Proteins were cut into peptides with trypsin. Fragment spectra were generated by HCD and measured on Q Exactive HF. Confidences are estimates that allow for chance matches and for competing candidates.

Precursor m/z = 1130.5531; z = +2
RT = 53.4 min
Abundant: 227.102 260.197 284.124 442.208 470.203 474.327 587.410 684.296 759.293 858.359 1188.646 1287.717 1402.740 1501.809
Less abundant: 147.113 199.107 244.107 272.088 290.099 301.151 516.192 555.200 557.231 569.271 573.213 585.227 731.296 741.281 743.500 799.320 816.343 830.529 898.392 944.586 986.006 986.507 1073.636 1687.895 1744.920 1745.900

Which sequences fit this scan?
SSDPEGWVDVDENSGVITILK (firm, 99%)

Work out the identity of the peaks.
147.113 [y1], 260.197 [y2], 474.327 [y4], 587.410 [y5], 743.500 [y7], 830.529 [y8], 944.586 [y9], 1073.636 [y10], 1188.646 [y11], 1287.717 [y12], 1402.740 [y13], 1501.809 [y14], 1687.895 [y15], 1744.920 [y16], 986.006 [y18 2+], 290.099 [b3], 516.192 [b5], 573.213 [b6], 759.293 [b7], 858.359 [b8], 272.088 [b3-H2O], 555.200 [b6-H2O], 741.281 [b7-H2O], 731.296 [a7], 199.107 [int(PE-CO)], 227.102 [int(PE)], 244.107 [int(GW)], 284.124 [int(PEG)], 470.203 [int(PEGW)], 569.271 [int(PEGWV)], 684.296 [int(PEGWVD)], 986.507 [y18 2+ isotope]

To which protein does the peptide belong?
Desmocollin 2 (DSC2, A0A3Q1M6K2), residues 506 to 526.